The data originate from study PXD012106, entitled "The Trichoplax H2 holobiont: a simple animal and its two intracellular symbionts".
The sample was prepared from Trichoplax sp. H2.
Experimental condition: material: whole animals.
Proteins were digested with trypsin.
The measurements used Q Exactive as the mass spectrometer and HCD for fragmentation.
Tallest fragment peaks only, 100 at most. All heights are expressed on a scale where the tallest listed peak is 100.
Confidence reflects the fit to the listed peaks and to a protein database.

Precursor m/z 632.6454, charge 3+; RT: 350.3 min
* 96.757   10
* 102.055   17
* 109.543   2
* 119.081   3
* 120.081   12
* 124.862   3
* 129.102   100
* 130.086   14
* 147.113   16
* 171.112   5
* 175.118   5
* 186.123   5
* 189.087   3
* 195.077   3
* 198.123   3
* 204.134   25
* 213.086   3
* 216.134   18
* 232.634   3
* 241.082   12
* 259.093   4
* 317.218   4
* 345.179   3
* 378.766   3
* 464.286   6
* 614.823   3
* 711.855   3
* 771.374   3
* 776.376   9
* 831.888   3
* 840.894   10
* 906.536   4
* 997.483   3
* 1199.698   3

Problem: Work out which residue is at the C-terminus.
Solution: Lysine (K).

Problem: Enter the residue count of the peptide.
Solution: Residue count: 17.

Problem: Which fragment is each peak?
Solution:
y1: 147.113
y2: 204.134
y3: 317.218
y4: 464.286
y9: 906.536
y13^2: 711.855
y14^2: 776.376
y15^2: 840.894
b2: 216.134
b3: 345.179
y1-H2O: 129.102
y1-NH3: 130.086
y2-H2O: 186.123
y15-H2O^2: 831.888
b2-H2O: 198.123
internal IG: 171.112
internal EE-H2O: 241.082
internal EE: 259.093
immonium E: 102.055
immonium F: 120.081

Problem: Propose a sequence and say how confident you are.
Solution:
1) SKEEEEEEGGKTVFIGK	high, 99%

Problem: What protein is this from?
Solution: RRM domain-containing protein (TRIADDRAFT_57615, B3RZY1, Trichoplax adhaerens), residues 321 to 337.

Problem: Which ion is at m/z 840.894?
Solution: The signal at m/z 840.894 corresponds to y15^2, namely the last 15 residues (EEEEEEGGKTVFIGK), charge 2+.

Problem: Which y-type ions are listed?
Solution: y1, y2, y3, y4, y9, y13, y14 and y15.

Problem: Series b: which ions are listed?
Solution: b2 and b3.